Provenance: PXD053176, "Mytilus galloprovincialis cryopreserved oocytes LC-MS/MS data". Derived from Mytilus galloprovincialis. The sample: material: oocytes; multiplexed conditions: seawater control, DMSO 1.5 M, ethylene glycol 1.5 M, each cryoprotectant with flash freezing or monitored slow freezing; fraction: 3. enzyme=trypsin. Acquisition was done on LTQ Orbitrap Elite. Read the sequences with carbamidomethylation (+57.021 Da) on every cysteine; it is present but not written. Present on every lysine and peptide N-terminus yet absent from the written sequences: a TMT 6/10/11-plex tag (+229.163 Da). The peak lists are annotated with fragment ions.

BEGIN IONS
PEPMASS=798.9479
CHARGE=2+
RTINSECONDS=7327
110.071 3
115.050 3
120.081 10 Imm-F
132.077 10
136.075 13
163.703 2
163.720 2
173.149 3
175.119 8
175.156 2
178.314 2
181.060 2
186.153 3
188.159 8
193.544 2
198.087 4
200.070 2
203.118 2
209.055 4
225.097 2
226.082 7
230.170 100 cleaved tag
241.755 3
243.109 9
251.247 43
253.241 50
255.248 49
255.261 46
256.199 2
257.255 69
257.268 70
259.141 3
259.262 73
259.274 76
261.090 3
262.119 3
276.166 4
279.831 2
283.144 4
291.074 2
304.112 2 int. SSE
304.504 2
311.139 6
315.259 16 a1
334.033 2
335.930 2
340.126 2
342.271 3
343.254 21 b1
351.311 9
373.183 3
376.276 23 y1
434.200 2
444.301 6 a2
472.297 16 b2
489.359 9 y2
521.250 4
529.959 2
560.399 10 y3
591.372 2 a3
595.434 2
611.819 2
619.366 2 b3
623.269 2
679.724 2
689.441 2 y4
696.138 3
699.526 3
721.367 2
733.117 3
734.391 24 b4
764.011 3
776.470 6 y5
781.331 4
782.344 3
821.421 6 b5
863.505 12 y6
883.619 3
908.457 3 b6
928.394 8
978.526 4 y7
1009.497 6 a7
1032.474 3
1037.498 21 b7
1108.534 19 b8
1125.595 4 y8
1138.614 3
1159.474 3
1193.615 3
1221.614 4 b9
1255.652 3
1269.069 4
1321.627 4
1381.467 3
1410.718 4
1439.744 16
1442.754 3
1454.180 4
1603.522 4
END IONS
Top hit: IEFDSSEAIK, probability 0.99
Modifications: only the fixed ones
Mass error: +0.0 ppm
Backbone bonds with an ion: 9 of 9
Protein: Transmembrane protein 143 (MGAL_10B009482, A0A8B6FQ82)
Protein positions: 463-472
Species: Mytilus galloprovincialis
Observed mass: 1595.881 Da